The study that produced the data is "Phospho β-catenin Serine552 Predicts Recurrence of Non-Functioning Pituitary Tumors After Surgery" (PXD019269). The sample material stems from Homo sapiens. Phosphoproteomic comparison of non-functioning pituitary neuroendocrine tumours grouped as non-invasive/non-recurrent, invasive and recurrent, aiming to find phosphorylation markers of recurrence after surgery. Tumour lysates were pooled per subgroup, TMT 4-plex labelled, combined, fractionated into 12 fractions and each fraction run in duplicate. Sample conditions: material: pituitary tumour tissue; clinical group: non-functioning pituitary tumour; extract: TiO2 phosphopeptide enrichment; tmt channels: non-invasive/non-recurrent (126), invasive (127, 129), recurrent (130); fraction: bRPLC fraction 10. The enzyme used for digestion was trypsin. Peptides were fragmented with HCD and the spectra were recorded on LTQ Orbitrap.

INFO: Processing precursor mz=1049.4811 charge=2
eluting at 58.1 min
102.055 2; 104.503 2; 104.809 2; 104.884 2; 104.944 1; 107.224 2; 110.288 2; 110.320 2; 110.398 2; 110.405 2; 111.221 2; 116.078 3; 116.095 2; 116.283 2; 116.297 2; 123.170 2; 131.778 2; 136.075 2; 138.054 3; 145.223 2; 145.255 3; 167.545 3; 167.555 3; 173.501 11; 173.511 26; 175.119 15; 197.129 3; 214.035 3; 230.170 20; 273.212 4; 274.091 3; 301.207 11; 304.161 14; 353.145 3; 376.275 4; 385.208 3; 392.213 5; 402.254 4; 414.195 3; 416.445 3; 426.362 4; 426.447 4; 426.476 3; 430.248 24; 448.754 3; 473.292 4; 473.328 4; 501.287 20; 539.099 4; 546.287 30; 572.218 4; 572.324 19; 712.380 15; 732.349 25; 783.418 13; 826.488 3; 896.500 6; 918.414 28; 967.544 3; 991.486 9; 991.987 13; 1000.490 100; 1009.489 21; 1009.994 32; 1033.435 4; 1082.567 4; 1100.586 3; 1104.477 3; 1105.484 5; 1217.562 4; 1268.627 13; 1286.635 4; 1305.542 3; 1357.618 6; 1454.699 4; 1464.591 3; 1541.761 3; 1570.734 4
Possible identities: {"[TMT6plex]-AEAAAS[Phospho]ALADADADLEER": "99%"}
Theoretical neutral mass: 2096.9466 Da | Matched intensity: 63% | Bond coverage: 12 of 17
Peaks accounted for: prec-H3PO4(2+) at 1000.49, y4 at 546.29, y8 at 918.41, y6 at 732.35, b2 at 430.25, whole tag at 230.17, b3 at 501.29, b4 at 572.32, y1 at 175.12, b6-H3PO4 at 712.38, y2 at 304.16, b7-H3PO4 at 783.42, b12-H3PO4 at 1268.63, b1 at 301.21, b8-H3PO4 at 896.50, y13-H3PO4 at 1357.62, a1 at 273.21, a2 at 402.25, y9 at 1033.44, b10-H3PO4 at 1082.57, y11 at 1217.56, a3 at 473.29, b14-H3PO4 at 1454.70, y16-H3PO4 at 1570.73, b9-H3PO4 at 967.54, y10 at 1104.48, immonium E at 102.06